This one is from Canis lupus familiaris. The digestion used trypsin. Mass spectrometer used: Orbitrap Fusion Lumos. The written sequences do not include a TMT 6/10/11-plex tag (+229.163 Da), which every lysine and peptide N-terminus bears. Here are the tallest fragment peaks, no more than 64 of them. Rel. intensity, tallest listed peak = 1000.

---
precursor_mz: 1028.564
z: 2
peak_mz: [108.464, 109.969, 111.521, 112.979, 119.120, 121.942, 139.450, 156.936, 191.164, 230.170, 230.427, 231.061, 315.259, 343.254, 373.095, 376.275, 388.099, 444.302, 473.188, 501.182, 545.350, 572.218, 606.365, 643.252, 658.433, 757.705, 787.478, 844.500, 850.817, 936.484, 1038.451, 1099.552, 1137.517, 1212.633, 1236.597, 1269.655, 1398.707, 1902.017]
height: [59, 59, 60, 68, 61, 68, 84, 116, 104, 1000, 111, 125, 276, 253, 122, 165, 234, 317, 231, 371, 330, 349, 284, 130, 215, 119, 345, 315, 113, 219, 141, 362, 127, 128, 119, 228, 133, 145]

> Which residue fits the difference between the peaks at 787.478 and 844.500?
The observed gap, 57.022, agrees with the residue mass of glycine (G), 57.021.

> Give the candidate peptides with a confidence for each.
LTTLEGIYNSETEK
Conf.: firm, 99%
Could also be: none found

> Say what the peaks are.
[(376.275, "y1"), (606.365, "y3"), (936.484, "y6"), (1099.552, "y7"), (1212.633, "y8"), (1269.655, "y9"), (1398.707, "y10"), (343.254, "b1"), (444.302, "b2"), (545.350, "b3"), (658.433, "b4"), (787.478, "b5"), (844.500, "b6"), (315.259, "a1"), (230.170, "tag ion")]

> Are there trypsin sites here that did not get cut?
No.

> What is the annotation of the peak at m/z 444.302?
The signal at m/z 444.302 is annotated b2: the first 2 residues (LT), charge 1+.

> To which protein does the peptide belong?
Unconventional myosin-Va (MYO5A, A0A8C0P5X6), residues 997 to 1010 (shared; other genes: 1).